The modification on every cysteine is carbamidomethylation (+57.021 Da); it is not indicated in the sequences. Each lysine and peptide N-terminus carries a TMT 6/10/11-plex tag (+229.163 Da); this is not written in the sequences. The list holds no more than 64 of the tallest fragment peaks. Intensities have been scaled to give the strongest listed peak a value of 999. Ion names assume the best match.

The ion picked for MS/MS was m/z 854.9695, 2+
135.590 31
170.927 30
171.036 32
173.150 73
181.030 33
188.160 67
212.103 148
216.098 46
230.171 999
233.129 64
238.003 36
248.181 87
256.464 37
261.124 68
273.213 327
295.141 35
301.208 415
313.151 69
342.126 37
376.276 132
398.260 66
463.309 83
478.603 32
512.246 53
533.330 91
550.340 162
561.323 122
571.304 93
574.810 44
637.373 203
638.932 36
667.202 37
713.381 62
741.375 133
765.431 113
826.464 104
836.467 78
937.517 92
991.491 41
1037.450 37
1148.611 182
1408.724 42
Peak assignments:
m/z 376.28: y1 +K
m/z 463.31: y2 +S
m/z 550.34: y3 +S
m/z 637.37: y4 +S
m/z 765.43: y5 +Q
m/z 836.47: y6 +A
m/z 937.52: y7 +T
m/z 1148.61: y9 +PN
m/z 574.81: y9++
m/z 1408.72: y11 +PY
m/z 301.21: b1 +A
m/z 398.26: b2 +P
m/z 561.32: b3 +Y
m/z 273.21: a1
m/z 533.33: a3
m/z 212.10: PN internal
m/z 216.10: NT internal
m/z 233.13: PY-CO internal
m/z 261.12: PY internal
m/z 295.14: PNT-H2O internal
m/z 313.15: PNT internal
m/z 512.25: PNTAQ internal
m/z 230.17: cleaved tag
Best match: APYPNTAQSSSK
How sure: 0.99
Mods: only the fixed ones
Theoretical neutral mass: 1707.9197 Da
Bonds covered: 10 of 11
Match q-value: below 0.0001
Order not fixed by the main ion series: P4-N5

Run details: Source species: Mus musculus. Sample conditions: material: spinal cord, Triton X-100 insoluble fraction; extract: 0.5% Triton X-100 insoluble fraction. Peptides were generated by digestion with trypsin. Spectra from Orbitrap Fusion Lumos.